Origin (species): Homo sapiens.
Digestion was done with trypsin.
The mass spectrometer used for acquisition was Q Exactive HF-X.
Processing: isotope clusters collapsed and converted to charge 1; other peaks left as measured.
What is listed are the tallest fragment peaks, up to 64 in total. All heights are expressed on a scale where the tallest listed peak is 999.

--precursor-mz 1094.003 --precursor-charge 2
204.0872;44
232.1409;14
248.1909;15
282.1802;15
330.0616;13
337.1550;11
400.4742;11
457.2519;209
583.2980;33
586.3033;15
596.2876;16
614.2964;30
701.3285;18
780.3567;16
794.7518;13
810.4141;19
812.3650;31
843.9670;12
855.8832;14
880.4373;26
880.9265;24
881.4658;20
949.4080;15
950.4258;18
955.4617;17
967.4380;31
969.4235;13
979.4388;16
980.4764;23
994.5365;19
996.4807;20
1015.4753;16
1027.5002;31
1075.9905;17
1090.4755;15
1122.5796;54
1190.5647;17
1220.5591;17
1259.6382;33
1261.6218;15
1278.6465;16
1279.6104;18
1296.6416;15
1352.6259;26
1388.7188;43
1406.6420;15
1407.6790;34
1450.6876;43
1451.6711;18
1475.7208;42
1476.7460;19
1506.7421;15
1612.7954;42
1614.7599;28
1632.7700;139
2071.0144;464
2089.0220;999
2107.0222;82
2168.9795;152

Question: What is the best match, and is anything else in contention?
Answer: ESLFHSEHGALAQVGS[+79.9663]PGAGR
How sure: confident, 99%
Competing matches: -

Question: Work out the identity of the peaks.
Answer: 457.2519 [y5], 1632.7700 [b16-H3PO4], 1388.7188 [y15-H3PO4], 1612.7954 [y17-H3PO4], 1475.7208 [y16-H3PO4], 1407.6790 [b13], 583.2980 [y7-H3PO4], 967.4380 [b8], 812.3650 [b7-H2O], 614.2964 [b5], 880.4373 [y18-H3PO4++], 881.4658 [y10-H3PO4], 994.5365 [y11-H3PO4], 810.4141 [y9-H3PO4], 701.3285 [b6], 1279.6104 [b12], 1190.5647 [b11-H2O], 596.2876 [b5-H2O], 979.4388 [y10], 586.3033 [a5], 1506.7421 [b14], 949.4080 [b8-H2O], 232.1409 [y2], 855.8832 [y17++], 969.4235 [b19-H2O++]

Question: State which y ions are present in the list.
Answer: y2, y5, y10 and y17.